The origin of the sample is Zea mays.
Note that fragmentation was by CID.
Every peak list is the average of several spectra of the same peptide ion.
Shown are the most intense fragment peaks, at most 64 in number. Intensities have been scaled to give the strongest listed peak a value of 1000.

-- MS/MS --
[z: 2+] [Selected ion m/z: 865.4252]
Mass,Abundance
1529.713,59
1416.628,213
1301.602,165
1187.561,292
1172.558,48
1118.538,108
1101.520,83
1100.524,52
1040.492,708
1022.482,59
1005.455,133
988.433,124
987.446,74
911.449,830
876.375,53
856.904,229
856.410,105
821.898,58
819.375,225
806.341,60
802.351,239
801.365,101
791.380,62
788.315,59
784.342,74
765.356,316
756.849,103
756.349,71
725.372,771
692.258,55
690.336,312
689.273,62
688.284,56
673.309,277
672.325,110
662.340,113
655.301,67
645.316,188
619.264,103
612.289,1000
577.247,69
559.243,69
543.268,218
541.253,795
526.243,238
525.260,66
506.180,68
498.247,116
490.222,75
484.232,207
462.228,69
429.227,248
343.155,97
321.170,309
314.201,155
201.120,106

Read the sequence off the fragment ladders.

Taking the precursor at m/z 865.4252 with its charge of 2+, we get a neutral mass of 1728.836 Da.

y series, C-terminal end first, starting from the mass of water plus a proton (19.018):
y 321.170: +302.152 = unidentified residues
y 484.232: +163.062 = Y
y 541.253: +57.021 = G
y 612.289: +71.036 = A
y 725.372: +113.083 = L/I
y 911.449: +186.077 = W
y 1040.492: +129.043 = E
y 1187.561: +147.069 = F
y 1301.602: +114.041 = N
y 1416.628: +115.026 = D
y 1529.713: +113.085 = L/I
Mass difference, last y ion to MH+: 200.13 = possibly L/I + S, or T + V

Take a proton (1.007) as the start and read the b series from the N-terminus:
b2 201.120: +200.113 = possibly L/I + S, or T + V
b3 314.201: +113.081 = L/I
b4 429.227: +115.026 = D
b5 543.268: +114.041 = N
b6 690.336: +147.068 = F
b7 819.375: +129.039 = E
b8 1005.455: +186.080 = W
b9 1118.538: +113.083 = L/I

The steps fix {200.113}LDNFEWLAGY{302.152}, where a mass stands for residues that they leave open. I and L are not distinguished.

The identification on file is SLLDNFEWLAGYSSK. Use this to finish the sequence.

- SL: calculated 200.116, observed 200.113
- SSK: calculated 302.159, observed 302.152
Peptide mass: 1728.836 Da (calculated).

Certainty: 99%
Fragment matches:
  201.120 b2
  314.201 b3
  321.170 y3
  343.155 int. LDN
  429.227 b4
  484.232 y4
  490.222 int. LDNF
  506.180 int. DNFE
  525.260 b5-H2O
  526.243 b5-NH3
  541.253 y5
  543.268 b5
  612.289 y6
  662.340 a6
  672.325 b6-H2O
  673.309 b6-NH3
  690.336 b6
  725.372 y7
  756.349 y13-H2O^2+
  756.849 y13-NH3^2+
  765.356 y13^2+
  791.380 a7
  801.365 b7-H2O
  802.351 b7-NH3
  819.375 b7
  821.898 y14^2+
  856.410 p-H2O^2+
  856.904 p-NH3^2+
  911.449 y8
  987.446 b8-H2O
  988.433 b8-NH3
  1005.455 b8
  1022.482 y9-H2O
  1040.492 y9
  1100.524 b9-H2O
  1101.520 b9-NH3
  1118.538 b9
  1172.558 b10-NH3
  1187.561 y10
  1301.602 y11
  1416.628 y12
  1529.713 y13